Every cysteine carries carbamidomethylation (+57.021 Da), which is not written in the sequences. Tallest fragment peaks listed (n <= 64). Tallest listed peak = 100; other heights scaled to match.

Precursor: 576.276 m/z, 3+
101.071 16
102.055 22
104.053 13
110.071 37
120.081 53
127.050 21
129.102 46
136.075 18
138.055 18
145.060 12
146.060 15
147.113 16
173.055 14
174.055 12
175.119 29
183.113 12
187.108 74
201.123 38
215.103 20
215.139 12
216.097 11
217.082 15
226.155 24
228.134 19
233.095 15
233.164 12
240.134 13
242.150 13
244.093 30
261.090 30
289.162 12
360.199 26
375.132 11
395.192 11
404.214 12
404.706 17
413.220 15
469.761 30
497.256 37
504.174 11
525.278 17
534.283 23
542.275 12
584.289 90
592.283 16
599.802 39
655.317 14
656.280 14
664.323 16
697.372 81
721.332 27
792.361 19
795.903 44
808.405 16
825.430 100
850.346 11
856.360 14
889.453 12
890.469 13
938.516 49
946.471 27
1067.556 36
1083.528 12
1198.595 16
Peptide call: GDLNEMEIQLSHANR
Match confidence: 99%
Modifications: none; Chemical formula: C70H115N23O26S; Theoretical neutral mass: 1725.8104 Da; Share of listed intensity explained: 62%; Backbone bonds with an ion: 12 of 14; Stretches of unproven order: G1-D2, L3-N4
Fragment ions: 101.071 imm(Q), 102.055 imm(E), 104.053 imm(M), 110.071 imm(H), 145.060 a2, 173.055 b2, 175.119 y1, 183.113 int. LS-H2O, 201.123 int. LS, 216.097 int. NE-CO, 228.134 int. LN, 233.095 int. EM-CO, 242.150 int. IQ, 244.093 int. NE, 261.090 int. EM, 289.162 y2, 360.199 y3, 375.132 int. NEM, 404.214 y7-H2O++, 404.706 y7-NH3++, 413.220 y7++, 469.761 y8++, 497.256 y4, 504.174 int. NEME, 525.278 y9-H2O++, 534.283 y9++, 584.289 y5, 599.802 y10++, 655.317 y11-H2O++, 664.323 y11++, 697.372 y6, 808.405 y7-NH3, 825.430 y7, 938.516 y8, 1067.556 y9, 1198.595 y10

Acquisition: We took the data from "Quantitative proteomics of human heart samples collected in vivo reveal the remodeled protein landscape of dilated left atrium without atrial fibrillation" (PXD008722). The sample material stems from Homo sapiens. Sample conditions: material: right atrium biopsy; clinical group: mitral valve regurgitation; fraction: 2. Protein cleavage by trypsin. The peptide ions were fragmented by HCD; the mass spectrometer was Q Exactive.